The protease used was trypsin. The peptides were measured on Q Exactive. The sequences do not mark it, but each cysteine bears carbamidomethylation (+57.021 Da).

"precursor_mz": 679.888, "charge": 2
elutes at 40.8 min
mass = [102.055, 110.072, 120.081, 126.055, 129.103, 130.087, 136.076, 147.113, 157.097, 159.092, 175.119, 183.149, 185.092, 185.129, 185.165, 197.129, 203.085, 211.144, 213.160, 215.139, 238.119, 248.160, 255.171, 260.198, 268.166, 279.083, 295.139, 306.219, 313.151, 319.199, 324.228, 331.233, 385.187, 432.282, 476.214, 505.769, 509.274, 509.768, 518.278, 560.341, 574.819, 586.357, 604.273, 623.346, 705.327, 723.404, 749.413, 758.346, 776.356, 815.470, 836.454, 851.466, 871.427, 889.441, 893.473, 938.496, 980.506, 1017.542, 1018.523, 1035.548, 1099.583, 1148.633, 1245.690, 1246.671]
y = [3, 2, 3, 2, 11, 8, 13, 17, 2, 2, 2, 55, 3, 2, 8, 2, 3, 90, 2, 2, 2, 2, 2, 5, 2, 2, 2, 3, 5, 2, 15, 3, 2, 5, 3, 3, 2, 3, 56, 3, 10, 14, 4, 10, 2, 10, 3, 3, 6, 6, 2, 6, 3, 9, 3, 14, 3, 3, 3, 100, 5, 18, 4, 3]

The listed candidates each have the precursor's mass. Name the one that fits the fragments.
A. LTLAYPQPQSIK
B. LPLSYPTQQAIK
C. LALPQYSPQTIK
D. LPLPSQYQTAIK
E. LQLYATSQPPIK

D

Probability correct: 0.99
Annotation:
- 147.113: y1 +K
- 260.198: y2 +I
- 331.233: y3 +A
- 432.282: y4 +T
- 560.341: y5 +Q
- 723.404: y6 +Y
- 851.466: y7 +Q
- 938.496: y8 +S
- 1035.548: y9 +P
- 518.278: y9++
- 1148.633: y10 +L
- 574.819: y10++
- 1245.690: y11 +P
- 623.346: y11++
- 211.144: b2 +LP
- 324.228: b3 +L
- 1099.583: b10
- 129.103: y1-H2O
- 130.087: y1-NH3
- 1017.542: y9-H2O
- 1018.523: y9-NH3
- 509.274: y9-H2O++
- 509.768: y9-NH3++
- 306.219: b3-H2O
- 183.149: a2
- 157.097: int. PS-CO
- 185.092: int. PS
- 185.129: int. AI
- 295.139: int. PSQ-H2O
- 313.151: int. PSQ
- 476.214: int. PSQY
- 604.273: int. PSQYQ
- 705.327: int. PSQYQT
- 136.076: Y immonium